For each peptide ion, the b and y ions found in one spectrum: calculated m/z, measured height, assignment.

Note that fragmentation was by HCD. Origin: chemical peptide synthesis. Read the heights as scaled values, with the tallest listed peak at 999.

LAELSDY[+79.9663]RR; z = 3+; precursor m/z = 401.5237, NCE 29
• 175.1190 — 80 <y1>
• 185.1284 — 130 <b2>
• 287.6285 — 440 <y3++>
• 314.1711 — 40 <b3>
• 345.1420 — 30 <y4++>
• 388.6580 — 110 <y5++>
• 445.2000 — 370 <y6++>
• 509.7213 — 360 <y7++>
• 545.2399 — 999 <y8++>
• 574.2497 — 80 <y3>
• 689.2767 — 50 <y4>
• 776.3087 — 150 <y5>
• 889.3928 — 50 <y6>

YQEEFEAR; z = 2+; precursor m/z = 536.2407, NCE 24
• 175.1190 — 40 <y1>
• 246.1561 — 160 <y2>
• 292.1292 — 899 <b2>
• 375.1987 — 90 <y3>
• 421.1718 — 120 <b3>
• 454.7090 — 160 <y7++>
• 522.2671 — 180 <y4>
• 550.2144 — 30 <b4>
• 651.3097 — 210 <y5>
• 780.3522 — 999 <y6>
• 908.4108 — 60 <y7>

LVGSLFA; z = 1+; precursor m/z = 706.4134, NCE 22
• 213.1598 — 20 <b2>
• 237.1234 — 70 <y2>
• 350.2074 — 80 <y3>
• 357.2133 — 230 <b4>
• 437.2395 — 40 <y4>
• 470.2973 — 999 <b5>
• 494.2609 — 270 <y5>
• 617.3657 — 989 <b6>

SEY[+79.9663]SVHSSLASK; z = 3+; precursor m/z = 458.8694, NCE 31
• 147.1128 — 410 <y1>
• 217.0819 — 260 <b2>
• 234.1448 — 340 <y2>
• 305.1819 — 190 <y3>
• 365.1981 — 310 <y7++>
• 392.1391 — 100 <b6++>
• 414.7323 — 70 <y8++>
• 418.2660 — 70 <y4>
• 435.6551 — 20 <b7++>
• 460.1116 — 80 <b3>
• 479.1711 — 60 <b8++>
• 505.2980 — 150 <y5>
• 547.1436 — 40 <b4>
• 579.7632 — 999 <y10++>
• 592.3301 — 539 <y6>
• 644.2845 — 140 <y11++>
• 729.3890 — 270 <y7>
• 828.4574 — 50 <y8>
• 915.4894 — 20 <y9>
• 957.3350 — 30 <b8>

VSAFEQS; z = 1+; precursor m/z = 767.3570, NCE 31
• 187.1077 — 110 <b2>
• 234.1084 — 989 <y2>
• 258.1448 — 440 <b3>
• 363.1510 — 649 <y3>
• 405.2133 — 360 <b4>
• 510.2195 — 370 <y4>
• 534.2559 — 999 <b5>
• 581.2566 — 240 <y5>
• 662.3144 — 809 <b6>

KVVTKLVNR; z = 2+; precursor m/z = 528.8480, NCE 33
• 175.1190 — 280 <y1>
• 228.1707 — 90 <b2>
• 327.2391 — 100 <b3>
• 365.7321 — 60 <y6++>
• 388.2303 — 70 <y3>
• 415.2664 — 230 <y7++>
• 464.8005 — 140 <y8++>
• 501.3144 — 300 <y4>
• 629.4093 — 280 <y5>
• 730.4570 — 669 <y6>
• 829.5254 — 999 <y7>
• 928.5938 — 290 <y8>

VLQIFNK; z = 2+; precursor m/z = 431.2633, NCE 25
• 147.1128 — 40 <y1>
• 213.1598 — 490 <b2>
• 261.1557 — 140 <y2>
• 325.1870 — 110 <y5++>
• 341.2183 — 190 <b3>
• 381.7291 — 160 <y6++>
• 408.2242 — 260 <y3>
• 454.3024 — 30 <b4>
• 521.3082 — 400 <y4>
• 649.3668 — 999 <y5>
• 762.4509 — 280 <y6>